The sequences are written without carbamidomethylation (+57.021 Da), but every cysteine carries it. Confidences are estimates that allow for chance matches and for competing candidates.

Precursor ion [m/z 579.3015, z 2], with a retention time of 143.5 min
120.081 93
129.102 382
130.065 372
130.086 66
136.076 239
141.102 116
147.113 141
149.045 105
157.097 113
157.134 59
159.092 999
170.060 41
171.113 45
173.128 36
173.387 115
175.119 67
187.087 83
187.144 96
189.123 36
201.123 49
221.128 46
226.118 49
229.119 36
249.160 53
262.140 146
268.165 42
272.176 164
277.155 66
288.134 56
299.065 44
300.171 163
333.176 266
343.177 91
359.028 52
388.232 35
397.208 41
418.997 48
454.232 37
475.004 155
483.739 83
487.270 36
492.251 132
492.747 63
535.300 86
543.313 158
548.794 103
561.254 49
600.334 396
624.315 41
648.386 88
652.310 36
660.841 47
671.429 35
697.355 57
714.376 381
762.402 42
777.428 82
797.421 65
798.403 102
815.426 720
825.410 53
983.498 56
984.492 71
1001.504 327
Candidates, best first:
1. [+43.0058]-LWTNGPIADK (85%)
Mass error: +0.7 ppm | Cleavages seen: 8 of 9 | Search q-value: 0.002 | Precursor neutral mass: 1156.588 Da
Explained peaks: 147.11 y1, 262.14 y2, 333.18 y3, 543.31 y5, 600.33 y6, 714.38 y7, 815.43 y8, 1001.50 y9, 157.10 b1, 343.18 b2, 130.09 y1-NH3, 697.36 y7-NH3, 797.42 y8-H2O, 798.40 y8-NH3, 983.50 y9-H2O, 492.25 y9-H2O++, 492.75 y9-NH3++, 129.10 a1, 268.17 int. GPI, 288.13 int. WT, 397.21 int. PIAD, 159.09 immonium W

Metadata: Conditions of this sample: organism: human gut microbiota; material: fecal microbes (stool). The digest was prepared with trypsin. The instrument in this experiment was Orbitrap Fusion; ions were fragmented by HCD.